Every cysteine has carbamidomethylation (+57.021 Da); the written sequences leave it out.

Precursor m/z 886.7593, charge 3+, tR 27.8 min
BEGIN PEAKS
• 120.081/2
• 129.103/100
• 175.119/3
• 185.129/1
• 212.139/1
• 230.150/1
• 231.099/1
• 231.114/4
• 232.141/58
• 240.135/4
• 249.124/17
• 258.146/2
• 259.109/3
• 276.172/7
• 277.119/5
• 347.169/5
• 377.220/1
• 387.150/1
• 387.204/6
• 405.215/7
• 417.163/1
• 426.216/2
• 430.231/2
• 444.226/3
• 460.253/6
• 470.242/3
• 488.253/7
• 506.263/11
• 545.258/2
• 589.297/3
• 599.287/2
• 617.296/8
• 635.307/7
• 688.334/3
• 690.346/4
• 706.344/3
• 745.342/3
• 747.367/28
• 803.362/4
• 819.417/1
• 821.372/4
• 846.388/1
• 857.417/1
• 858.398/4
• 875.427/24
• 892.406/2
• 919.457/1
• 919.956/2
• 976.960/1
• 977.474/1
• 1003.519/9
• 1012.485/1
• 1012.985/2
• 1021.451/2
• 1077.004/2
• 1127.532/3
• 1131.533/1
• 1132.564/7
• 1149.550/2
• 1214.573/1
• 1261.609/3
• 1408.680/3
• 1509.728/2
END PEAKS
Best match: EFKTEADAEKTFEEKQGTEIDGR
Confidence: very high, 99%
Mods: none
Monoisotopic mass: 2657.2457 Da
Source protein: Nucleolin (NCL, P19338)
Species: Homo sapiens
Neutral mass: 2657.256 Da
Order not shown by the fragments: E1-F2
Fragment ions:
- 120.081: imm(F)
- 175.119: y1
- 212.139: int KT-H2O
- 230.150: int KT
- 231.099: int TE
- 232.141: y2
- 240.135: int EK-H2O
- 249.124: a2
- 258.146: int EK
- 259.109: b2-H2O
- 276.172: int FK
- 277.119: b2
- 347.169: y3
- 377.220: a3
- 387.150: int EADA
- 387.204: b3-H2O
- 405.215: b3
- 417.163: int TEAD
- 430.231: int KTEA
- 460.253: y4
- 488.253: b4-H2O
- 506.263: b4
- 589.297: y5
- 617.296: b5-H2O
- 635.307: b5
- 688.334: b6-H2O
- 690.346: y6
- 706.344: b6
- 747.367: y7
- 803.362: b7-H2O
- 819.417: y14++
- 821.372: b7
- 857.417: y8-H2O
- 858.398: y8-NH3
- 875.427: y8
- 892.406: b8
- 919.457: y16++
- 919.956: y16++ isotope
- 976.960: y17++
- 1003.519: y9
- 1012.485: y18++
- 1012.985: y18++ isotope
- 1021.451: b9
- 1077.004: y19++
- 1127.532: y20++
- 1131.533: b10-H2O
- 1132.564: y10
- 1149.550: b10
- 1261.609: y11
- 1408.680: y12
- 1509.728: y13

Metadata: The analysed material came from Homo sapiens. Sample details: clinical group: histologically normal; time: adult; material: B cells; extract: basic reversed-phase peptide fractionation; method: basic reversed-phase fractionation, LTQ Orbitrap Velos; fraction: 12. Fragmentation | HCD.